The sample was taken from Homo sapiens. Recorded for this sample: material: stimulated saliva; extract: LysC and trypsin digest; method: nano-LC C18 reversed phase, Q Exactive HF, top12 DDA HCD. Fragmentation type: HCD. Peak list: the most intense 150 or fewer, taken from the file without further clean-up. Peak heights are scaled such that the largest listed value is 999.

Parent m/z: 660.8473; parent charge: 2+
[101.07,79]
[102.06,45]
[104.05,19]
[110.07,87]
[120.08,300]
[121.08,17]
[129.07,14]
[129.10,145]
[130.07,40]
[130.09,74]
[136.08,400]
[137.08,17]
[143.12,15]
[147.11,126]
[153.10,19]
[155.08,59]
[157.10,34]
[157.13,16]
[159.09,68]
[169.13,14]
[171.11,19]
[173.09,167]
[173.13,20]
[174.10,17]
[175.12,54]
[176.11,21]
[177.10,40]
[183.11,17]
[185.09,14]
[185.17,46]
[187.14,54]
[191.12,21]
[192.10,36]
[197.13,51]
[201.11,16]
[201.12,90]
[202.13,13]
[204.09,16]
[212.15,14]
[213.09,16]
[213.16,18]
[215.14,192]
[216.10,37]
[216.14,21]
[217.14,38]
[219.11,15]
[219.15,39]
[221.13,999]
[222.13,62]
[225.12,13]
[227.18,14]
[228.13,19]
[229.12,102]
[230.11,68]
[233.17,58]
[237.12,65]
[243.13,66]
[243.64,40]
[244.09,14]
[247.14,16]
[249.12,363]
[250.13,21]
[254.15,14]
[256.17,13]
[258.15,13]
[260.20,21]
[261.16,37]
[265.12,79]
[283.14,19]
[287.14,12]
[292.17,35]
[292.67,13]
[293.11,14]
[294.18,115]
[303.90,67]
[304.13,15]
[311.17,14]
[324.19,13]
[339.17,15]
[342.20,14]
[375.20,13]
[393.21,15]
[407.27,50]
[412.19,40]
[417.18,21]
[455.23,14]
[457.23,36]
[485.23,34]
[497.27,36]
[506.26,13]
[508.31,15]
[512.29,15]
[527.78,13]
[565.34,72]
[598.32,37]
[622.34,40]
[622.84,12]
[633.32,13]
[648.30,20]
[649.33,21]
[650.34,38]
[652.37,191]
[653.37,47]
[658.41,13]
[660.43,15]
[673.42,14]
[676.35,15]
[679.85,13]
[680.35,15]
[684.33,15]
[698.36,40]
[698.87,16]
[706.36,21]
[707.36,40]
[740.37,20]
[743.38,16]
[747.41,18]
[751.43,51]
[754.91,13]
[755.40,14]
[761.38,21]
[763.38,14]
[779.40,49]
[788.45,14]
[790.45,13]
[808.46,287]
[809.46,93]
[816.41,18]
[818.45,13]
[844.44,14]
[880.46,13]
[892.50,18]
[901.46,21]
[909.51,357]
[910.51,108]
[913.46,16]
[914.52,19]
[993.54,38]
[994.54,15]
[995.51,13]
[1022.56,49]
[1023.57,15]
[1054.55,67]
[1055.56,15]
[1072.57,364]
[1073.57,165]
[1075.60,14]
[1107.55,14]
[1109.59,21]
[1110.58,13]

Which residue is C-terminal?
Lysine, i.e. K.

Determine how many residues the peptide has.
Residue count: 12.

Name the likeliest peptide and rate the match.
TFYTGVSGTIFK
Confidence: 99%

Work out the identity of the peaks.
y1 (147.11), y2 (294.18), y3 (407.27), y4 (508.31), y5 (565.34), y6 (652.37), y7 (751.43), y8 (808.46), y9 (909.51), y10 (1072.57), b2 (249.12), b3 (412.19), y1-H2O (129.10), y1-NH3 (130.09), y8-H2O (790.45), y10-H2O (1054.55), y10-H2O^2 (527.78), a2 (221.13), int(GV) (157.10), int(TI-CO) (187.14), int(TI-H2O) (197.13), int(TI) (215.14), int(IF-CO) (233.17), int(YT-CO) (237.12), int(TGV) (258.15), int(IF) (261.16), int(YT) (265.12), Imm-F (120.08), Imm-Y (136.08), Imm-F+i (121.08), Imm-Y+i (137.08), int(TI)+i (216.14), a2+i (222.13), b2+i (250.13), y6+i (653.37), y8+i (809.46), y9+i (910.51), y10-H2O+i (1055.56), y10+i (1073.57)

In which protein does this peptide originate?
Protein-glutamine gamma-glutamyltransferase K (TGM1, P22735), residues 619 to 630.

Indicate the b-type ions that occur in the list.
b2 and b3.